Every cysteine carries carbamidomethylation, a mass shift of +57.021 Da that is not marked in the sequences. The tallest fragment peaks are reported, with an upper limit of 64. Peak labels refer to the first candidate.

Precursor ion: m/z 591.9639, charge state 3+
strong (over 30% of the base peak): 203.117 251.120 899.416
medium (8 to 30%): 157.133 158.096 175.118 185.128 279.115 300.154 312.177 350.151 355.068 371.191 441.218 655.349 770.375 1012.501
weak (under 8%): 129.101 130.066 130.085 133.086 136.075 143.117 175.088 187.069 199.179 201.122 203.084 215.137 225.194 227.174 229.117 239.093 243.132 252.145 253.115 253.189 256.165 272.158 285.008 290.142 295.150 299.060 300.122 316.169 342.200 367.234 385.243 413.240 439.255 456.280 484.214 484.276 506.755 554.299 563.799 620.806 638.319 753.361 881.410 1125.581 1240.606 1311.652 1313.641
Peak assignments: {"175.118": "y1 +R", "312.177": "y2 +H", "441.218": "y3 +E", "554.299": "y4 +L", "655.349": "y5 +T", "770.375": "y6 +D", "899.416": "y7 +E", "1012.501": "y8 +L", "506.755": "y8 2+", "1125.581": "y9 +L", "1240.606": "y10 +D", "620.806": "y10 2+", "1311.652": "y11 +A", "279.115": "b2 +FM", "350.151": "b3 +A", "295.150": "y2-NH3", "638.319": "y5-NH3", "881.410": "y7-H2O", "251.120": "a2", "157.133": "internal AL-CO", "175.088": "internal MA-CO", "185.128": "internal AL", "187.069": "internal AD", "199.179": "internal LL-CO", "201.122": "internal DL-CO", "203.084": "internal MA", "215.137": "internal TL", "227.174": "internal LL", "229.117": "internal DL", "243.132": "internal LE", "256.165": "internal ALA", "300.154": "internal LAD", "316.169": "internal MAL", "342.200": "internal DLL", "371.191": "internal ALAD", "413.240": "internal LADL"}
Proposed peptides: {"FMALADLLEDTLEHR": 0.99}
Molecular formula: C78H124N20O25S
Calculated monoisotopic mass: 1772.8767 Da
Backbone bonds with an ion: 13 of 14
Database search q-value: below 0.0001
Order taken from the database: F1-M2

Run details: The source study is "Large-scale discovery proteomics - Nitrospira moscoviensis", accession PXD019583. The sample material stems from Nitrospira moscoviensis. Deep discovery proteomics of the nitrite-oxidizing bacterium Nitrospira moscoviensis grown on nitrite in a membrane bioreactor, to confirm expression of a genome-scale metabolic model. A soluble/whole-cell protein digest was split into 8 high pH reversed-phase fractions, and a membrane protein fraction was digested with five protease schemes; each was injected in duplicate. The sample: run type: fraction series; strain: M-1; genome: NZ_CP011801.1; material: cells; medium: NOB mineral salts medium with nitrite; setting: membrane bioreactor, steady state; extract: soluble protein fraction, high pH reversed-phase fractionated; fraction: high pH fraction 6. Digestion protease: trypsin. Acquisition instrument: Q Exactive.